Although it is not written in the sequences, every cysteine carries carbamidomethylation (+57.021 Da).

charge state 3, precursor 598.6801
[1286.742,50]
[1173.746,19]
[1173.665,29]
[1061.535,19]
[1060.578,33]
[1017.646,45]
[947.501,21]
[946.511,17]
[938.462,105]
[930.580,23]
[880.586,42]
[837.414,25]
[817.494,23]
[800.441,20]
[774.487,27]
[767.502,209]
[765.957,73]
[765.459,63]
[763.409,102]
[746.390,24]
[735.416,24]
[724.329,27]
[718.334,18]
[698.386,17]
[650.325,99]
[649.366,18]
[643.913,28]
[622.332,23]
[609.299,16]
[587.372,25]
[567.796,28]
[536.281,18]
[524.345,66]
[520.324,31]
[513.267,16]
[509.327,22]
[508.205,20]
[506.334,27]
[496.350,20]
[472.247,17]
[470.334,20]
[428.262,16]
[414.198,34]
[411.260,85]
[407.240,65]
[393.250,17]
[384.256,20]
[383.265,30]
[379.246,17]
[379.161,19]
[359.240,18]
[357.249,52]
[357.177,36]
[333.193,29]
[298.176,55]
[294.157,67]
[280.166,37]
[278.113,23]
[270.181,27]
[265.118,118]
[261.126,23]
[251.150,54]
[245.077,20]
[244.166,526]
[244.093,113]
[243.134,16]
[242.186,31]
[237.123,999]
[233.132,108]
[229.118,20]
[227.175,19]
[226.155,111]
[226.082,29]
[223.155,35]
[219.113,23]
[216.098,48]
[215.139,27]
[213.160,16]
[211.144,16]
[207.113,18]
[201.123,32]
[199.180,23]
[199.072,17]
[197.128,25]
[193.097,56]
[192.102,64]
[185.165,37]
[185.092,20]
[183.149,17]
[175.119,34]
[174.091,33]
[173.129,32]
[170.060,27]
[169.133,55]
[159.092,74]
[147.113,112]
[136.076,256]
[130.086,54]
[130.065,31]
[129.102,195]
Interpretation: TYNEIGVHIPSILLPK
Assignment confidence: secure, 99%
Lower-ranked matches: nothing close
Modifications: none
Chemical formula: C84H136N20O23
Monoisotopic mass: 1793.0087 Da
Mass error: +5.4 ppm
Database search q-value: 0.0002
Species: Acetivibrio thermocellus
Order taken from the database: T1-Y2, G6-V7, P10-I12
Interpreted peaks: 129.102 (y1-H2O) | 130.086 (y1-NH3) | 136.076 (imm(Y)) | 147.113 (y1) | 173.129 (int(SI-CO)) | 183.149 (int(IP-CO)) | 185.092 (int(PS)) | 199.180 (int(IL-CO)) | 201.123 (int(SI)) | 211.144 (int(IP)) | 215.139 (int(EI-CO)) | 216.098 (int(NE-CO)) | 223.155 (int(HI-CO)) | 226.082 (int(NE-H2O)) | 226.155 (y2-H2O) | 227.175 (int(IL)) | 237.123 (a2) | 243.134 (int(EI)) | 244.093 (int(NE)) | 244.166 (y2) | 251.150 (int(HI)) | 265.118 (b2) | 270.181 (int(IGV)) | 278.113 (int(YN)) | 280.166 (int(IPS-H2O)) | 294.157 (int(GVH)) | 298.176 (int(IPS)) | 357.177 (int(NEI)) | 357.249 (y3) | 379.161 (b3) | 384.256 (y7(2+)) | 407.240 (int(IGVH)) | 411.260 (int(IPSI)) | 414.198 (int(NEIG)) | 470.334 (y4) | 508.205 (b4) | 509.327 (y9(2+)) | 524.345 (int(PSILL)) | 587.372 (y11(2+)) | 643.913 (y12(2+)) | 765.459 (y14(2+)) | 765.957 (y14(2+)+i) | 767.502 (y7) | 880.586 (y8) | 1017.646 (y9)

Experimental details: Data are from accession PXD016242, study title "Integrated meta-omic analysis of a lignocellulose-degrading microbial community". Conditions of this sample: organism: SEM1b microbial consortium (Ruminiclostridium thermocellum, Coprothermobacter proteolyticus, Methanothermobacter thermautotrophicus and others); material: cells from culture; medium: spruce cellulose medium; time: 23 h. Proteins were cut into peptides with trypsin. Precursors were fragmented using HCD; instrument: Q Exactive.